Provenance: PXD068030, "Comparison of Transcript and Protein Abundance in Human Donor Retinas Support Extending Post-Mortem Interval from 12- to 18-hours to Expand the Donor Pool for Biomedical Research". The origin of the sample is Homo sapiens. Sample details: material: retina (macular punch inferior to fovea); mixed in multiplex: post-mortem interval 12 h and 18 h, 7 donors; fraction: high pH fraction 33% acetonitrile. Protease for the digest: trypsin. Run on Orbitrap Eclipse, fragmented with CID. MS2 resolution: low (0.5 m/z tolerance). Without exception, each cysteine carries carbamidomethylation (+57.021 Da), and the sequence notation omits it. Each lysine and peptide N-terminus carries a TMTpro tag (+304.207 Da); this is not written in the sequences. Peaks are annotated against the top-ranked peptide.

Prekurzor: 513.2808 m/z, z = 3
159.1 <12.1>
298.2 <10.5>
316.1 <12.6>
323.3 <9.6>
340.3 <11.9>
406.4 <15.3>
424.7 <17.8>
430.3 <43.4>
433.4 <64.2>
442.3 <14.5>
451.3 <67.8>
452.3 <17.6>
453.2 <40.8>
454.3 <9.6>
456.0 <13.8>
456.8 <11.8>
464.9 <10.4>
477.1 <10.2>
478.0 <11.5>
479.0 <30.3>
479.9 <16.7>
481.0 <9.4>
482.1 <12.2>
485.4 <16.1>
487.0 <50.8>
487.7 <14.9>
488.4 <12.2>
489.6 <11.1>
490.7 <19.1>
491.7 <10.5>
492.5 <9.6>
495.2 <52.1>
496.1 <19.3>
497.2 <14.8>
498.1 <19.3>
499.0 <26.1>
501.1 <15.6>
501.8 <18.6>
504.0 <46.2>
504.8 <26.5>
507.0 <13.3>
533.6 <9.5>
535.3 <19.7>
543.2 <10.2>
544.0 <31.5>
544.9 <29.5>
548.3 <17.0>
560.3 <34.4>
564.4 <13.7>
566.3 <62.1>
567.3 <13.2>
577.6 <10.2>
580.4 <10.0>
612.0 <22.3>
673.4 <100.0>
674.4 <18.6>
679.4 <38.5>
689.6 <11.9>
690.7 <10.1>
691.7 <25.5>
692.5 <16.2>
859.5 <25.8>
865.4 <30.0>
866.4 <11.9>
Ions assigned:
316.1: y2 +CH
453.2: y3 +H
566.3: y4 +L
679.4: y5 +L
340.3: y5²⁺
865.4: y6 +W
433.4: y6²⁺
406.4: b1 +T
560.3: b3 +PG
673.4: b4 +I
859.5: b5 +W
430.3: b5²⁺
487.0: b6²⁺ +L
612.0: b8²⁺ +LH
478.0: b6-H2O²⁺
159.1: imm(W)
454.3: y3+i
567.3: y4+i
674.4: b4+i
866.4: y6+i
Hits:
1. TPGIWLLHCH (0.99)
PTMs: only the fixed ones
Elemental formula: C65[13C]7H109N17[15N]2O16S
Monoisotopic mass: 1536.8196 Da
Mass error: +0.6 ppm
Explained intensity: 44%
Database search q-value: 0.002
Species: Homo sapiens
Order taken from the database: P2-G3, C9-H10